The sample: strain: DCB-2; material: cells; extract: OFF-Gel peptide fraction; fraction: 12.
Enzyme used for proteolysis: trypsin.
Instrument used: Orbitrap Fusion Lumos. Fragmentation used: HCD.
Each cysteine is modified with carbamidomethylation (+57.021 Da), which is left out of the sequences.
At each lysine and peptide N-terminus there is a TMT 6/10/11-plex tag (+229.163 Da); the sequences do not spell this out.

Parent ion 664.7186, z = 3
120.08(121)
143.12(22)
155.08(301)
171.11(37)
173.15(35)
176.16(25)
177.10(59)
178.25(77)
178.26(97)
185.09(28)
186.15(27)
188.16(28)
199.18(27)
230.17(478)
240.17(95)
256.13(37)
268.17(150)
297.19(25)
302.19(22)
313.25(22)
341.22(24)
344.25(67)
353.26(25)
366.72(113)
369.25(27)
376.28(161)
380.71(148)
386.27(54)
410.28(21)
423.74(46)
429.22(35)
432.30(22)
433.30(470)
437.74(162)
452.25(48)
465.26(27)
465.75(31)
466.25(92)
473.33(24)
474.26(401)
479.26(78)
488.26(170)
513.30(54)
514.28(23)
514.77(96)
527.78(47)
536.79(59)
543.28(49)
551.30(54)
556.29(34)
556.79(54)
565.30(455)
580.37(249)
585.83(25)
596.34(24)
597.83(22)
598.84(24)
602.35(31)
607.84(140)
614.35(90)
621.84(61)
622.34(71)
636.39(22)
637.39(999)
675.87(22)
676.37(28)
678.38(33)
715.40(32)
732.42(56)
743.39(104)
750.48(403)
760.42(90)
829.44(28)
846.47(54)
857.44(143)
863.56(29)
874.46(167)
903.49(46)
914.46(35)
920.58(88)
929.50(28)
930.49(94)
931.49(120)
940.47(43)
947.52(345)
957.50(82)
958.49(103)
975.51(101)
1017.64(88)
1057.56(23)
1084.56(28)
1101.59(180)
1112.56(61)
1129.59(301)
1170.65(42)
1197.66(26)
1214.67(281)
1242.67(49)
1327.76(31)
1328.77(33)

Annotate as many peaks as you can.
ion	m/z
y(4)	637.39
tag ion	230.17
y(2)	433.30
b(9)^2	565.30
y(5)	750.48
a(7)	947.52
b(9)	1129.59
int(PG)	155.08
a(10)	1214.67
y(3)	580.37
a(9)	1101.59
b(7)^2	488.26
b(6)	874.46
b(6)^2	437.74
y(1)	376.28
int(PGI)	268.17
b(5)^2	380.71
b(6)-NH3	857.44
immonium F	120.08
b(5)-NH3	743.39
b(7)-NH3	958.49
b(7)	975.51
b(4)-NH3	614.35
b(5)	760.42
y(8)	1017.64
y(7)	920.58
b(7)-H2O	957.50
b(7)-H2O^2	479.26
b(10)^2 isotope	622.34
b(9)-NH3	1112.56
b(10)^2	621.84
b(8)^2	536.79
a(5)	732.42
a(6)	846.47
b(9)-NH3^2	556.79
b(1)	386.27
b(3)-NH3	513.30
b(10)	1242.67
b(8)-H2O^2	527.78
int(TPG)	256.13
int(GI)	171.11
b(6)-NH3^2	429.22
b(9)-H2O^2	556.29
b(11)^2	678.38
y(6)	863.56
int(GIIG)	341.22
int(GI-CO)	143.12

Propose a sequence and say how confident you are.
RSGTENTPGIIGFGK (0.99)

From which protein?
Cysteine desulfurase IscS (iscS, B8FQR1), residues 234 to 248.

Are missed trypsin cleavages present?
1, after R1.

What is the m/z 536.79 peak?
Assignment for m/z 536.79: b(8)^2, i.e. the first 8 residues (RSGTENTP), charge 2+.

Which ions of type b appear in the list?
b1, b5, b6, b7, b8, b9, b10 and b11.